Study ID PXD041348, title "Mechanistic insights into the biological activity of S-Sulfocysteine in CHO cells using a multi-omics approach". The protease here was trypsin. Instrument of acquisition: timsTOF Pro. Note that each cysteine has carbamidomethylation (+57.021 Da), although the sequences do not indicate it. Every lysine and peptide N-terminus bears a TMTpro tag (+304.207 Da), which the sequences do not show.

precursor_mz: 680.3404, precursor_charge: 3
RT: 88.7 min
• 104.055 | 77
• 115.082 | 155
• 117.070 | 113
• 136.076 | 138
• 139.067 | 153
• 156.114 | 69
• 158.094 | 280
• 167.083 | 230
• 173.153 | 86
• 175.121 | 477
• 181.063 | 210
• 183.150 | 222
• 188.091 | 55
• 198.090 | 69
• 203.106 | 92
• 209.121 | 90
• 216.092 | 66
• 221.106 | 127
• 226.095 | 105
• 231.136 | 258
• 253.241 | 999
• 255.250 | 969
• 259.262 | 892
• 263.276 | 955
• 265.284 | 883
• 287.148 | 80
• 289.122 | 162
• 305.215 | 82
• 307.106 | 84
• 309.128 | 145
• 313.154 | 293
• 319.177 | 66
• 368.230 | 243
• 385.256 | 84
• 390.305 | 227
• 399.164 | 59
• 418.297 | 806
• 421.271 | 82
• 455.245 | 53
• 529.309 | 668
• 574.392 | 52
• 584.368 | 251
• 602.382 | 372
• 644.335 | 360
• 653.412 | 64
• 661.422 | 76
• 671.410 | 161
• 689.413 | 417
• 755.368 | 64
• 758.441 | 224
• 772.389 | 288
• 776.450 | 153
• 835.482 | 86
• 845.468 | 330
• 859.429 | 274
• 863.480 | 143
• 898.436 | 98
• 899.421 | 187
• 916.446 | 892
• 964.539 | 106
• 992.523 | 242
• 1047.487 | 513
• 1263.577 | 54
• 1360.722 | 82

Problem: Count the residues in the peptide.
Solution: Its length is 17 residues.

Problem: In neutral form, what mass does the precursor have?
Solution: Evaluating 3 × (m/z − 1.00728) gives 2037.999 Da.

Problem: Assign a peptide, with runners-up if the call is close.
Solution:
* LPSSSSEMGSQDGSPLR: 99%

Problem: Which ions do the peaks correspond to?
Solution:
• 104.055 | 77 [M immonium]
• 115.082 | 155 [none]
• 117.070 | 113 [none]
• 136.076 | 138 [none]
• 139.067 | 153 [none]
• 156.114 | 69 [none]
• 158.094 | 280 [y1-NH3+]
• 167.083 | 230 [none]
• 173.153 | 86 [none]
• 175.121 | 477 [y1+]
• 181.063 | 210 [none]
• 183.150 | 222 [none]
• 188.091 | 55 [none]
• 198.090 | 69 [none]
• 203.106 | 92 [none]
• 209.121 | 90 [none]
• 216.092 | 66 [none]
• 221.106 | 127 [none]
• 226.095 | 105 [none]
• 231.136 | 258 [none]
• 253.241 | 999 [none]
• 255.250 | 969 [none]
• 259.262 | 892 [none]
• 263.276 | 955 [none]
• 265.284 | 883 [none]
• 287.148 | 80 [none]
• 289.122 | 162 [none]
• 305.215 | 82 [whole tag]
• 307.106 | 84 [none]
• 309.128 | 145 [none]
• 313.154 | 293 [none]
• 319.177 | 66 [none]
• 368.230 | 243 [y3-NH3+]
• 385.256 | 84 [y3+]
• 390.305 | 227 [a1+]
• 399.164 | 59 [none]
• 418.297 | 806 [b1+]
• 421.271 | 82 [none]
• 455.245 | 53 [none]
• 529.309 | 668 [y5+]
• 574.392 | 52 [a3+]
• 584.368 | 251 [b3-H2O+]
• 602.382 | 372 [b3+]
• 644.335 | 360 [y6+]
• 653.412 | 64 [none]
• 661.422 | 76 [a4+]
• 671.410 | 161 [b4-H2O+]
• 689.413 | 417 [b4+]
• 755.368 | 64 [y7-NH3+]
• 758.441 | 224 [b5-H2O+]
• 772.389 | 288 [y7+]
• 776.450 | 153 [b5+]
• 835.482 | 86 [a6+]
• 845.468 | 330 [b6-H2O+]
• 859.429 | 274 [y8+]
• 863.480 | 143 [b6+]
• 898.436 | 98 [y9-H2O+]
• 899.421 | 187 [y9-NH3+]
• 916.446 | 892 [y9+]
• 964.539 | 106 [none]
• 992.523 | 242 [b7+]
• 1047.487 | 513 [y10+]
• 1263.577 | 54 [y12+]
• 1360.722 | 82 [none]

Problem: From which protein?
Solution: Glutathione hydrolase (Ggt7, A0A8C2M7G6), residues 70 to 86.

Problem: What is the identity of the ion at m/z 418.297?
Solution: At m/z 418.297 the ion is b1+, which denotes the first residue (L), charge 1+.